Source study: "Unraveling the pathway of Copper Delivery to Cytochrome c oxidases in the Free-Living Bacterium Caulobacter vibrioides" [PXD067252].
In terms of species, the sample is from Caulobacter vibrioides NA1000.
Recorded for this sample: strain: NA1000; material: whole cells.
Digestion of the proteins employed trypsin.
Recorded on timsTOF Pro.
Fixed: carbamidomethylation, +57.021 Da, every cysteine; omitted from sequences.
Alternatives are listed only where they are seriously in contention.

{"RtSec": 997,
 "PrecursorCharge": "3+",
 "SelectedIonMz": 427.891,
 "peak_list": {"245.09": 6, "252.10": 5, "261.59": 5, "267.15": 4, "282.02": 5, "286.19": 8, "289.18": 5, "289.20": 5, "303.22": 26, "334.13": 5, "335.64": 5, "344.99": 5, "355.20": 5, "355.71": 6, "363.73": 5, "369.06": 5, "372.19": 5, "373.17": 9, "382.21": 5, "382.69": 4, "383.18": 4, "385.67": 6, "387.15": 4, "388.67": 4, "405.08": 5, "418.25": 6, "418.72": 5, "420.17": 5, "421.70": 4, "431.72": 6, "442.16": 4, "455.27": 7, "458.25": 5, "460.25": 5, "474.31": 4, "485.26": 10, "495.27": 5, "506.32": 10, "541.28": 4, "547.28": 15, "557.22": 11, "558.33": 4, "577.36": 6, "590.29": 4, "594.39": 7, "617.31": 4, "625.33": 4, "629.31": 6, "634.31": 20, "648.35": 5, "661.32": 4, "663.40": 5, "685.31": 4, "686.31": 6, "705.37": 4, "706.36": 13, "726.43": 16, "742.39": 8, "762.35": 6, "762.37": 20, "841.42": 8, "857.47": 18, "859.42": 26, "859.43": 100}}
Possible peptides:
* FFKPGASEDKR, 0.99
Modifications: none; Formula: C58H88N16O17; Calculated mass: 1280.6513 Da; Share of listed intensity explained: 43%; From protein: Purine nucleoside phosphorylase (CCNA_00523, A0A0H3C4W1); Location: 192-202; Precursor neutral mass: 1280.651 Da; Order taken from the database: F1-K3, G5-A6, E8-D9, K10-R11
Fragment matches:
y2 303.22
y4 547.28
y5 634.31
y7 762.37
y8 859.43
b6 648.35
y2-NH3 286.19
y8-H2O 841.42
y8-NH3^2 421.70
y9-H2O^2 485.26
a2 267.15
internal-EDK 373.17
internal-PGASED 557.22